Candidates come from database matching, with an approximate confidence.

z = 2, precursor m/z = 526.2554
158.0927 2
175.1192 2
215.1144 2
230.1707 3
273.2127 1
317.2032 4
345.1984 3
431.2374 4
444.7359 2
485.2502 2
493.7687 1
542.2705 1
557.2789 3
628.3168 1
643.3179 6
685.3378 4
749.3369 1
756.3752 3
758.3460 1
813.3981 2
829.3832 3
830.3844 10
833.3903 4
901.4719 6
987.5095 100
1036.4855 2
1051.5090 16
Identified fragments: 175.1192: y1 +R | 431.2374: y5 | 345.1984: b1 +(+229.16)-N(+0.98) | 749.3369: b5 | 158.0927: y1-17 | 215.1144: y2-17 | 542.2705: y6-18 | 643.3179: y7-64 | 557.2789: b3-64 | 628.3168: b4-64 | 685.3378: b5-64 | 756.3752: b6-64 | 813.3981: b7-64 | 317.2032: a1 | 1051.5090: parent | 230.1707: cleaved tag
Suggested sequence: (+229.16)-N(+0.98)M(+15.99)EAGAGR (80%)

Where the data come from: The sample was taken from Mus musculus. This study develops SICyLIA-TMT, which labels reduced and reversibly oxidized cysteines with light and heavy iodoacetamide and multiplexes samples with TMT, to quantify cysteine oxidation and protein levels together. This part measures liver tissue from leptin-deficient obese ob/ob mice and lean wild-type mice without a carrier channel, with all samples mixed in one TMT set. Recorded for this sample: strain: C57BL/6J background; material: liver; tmt channels: wild type and ob/ob mouse livers. Proteins were cut into peptides with trypsin. Recorded on Orbitrap Fusion Lumos. Multiply charged fragments may be listed at their singly charged m/z, since the data were charge-deconvoluted.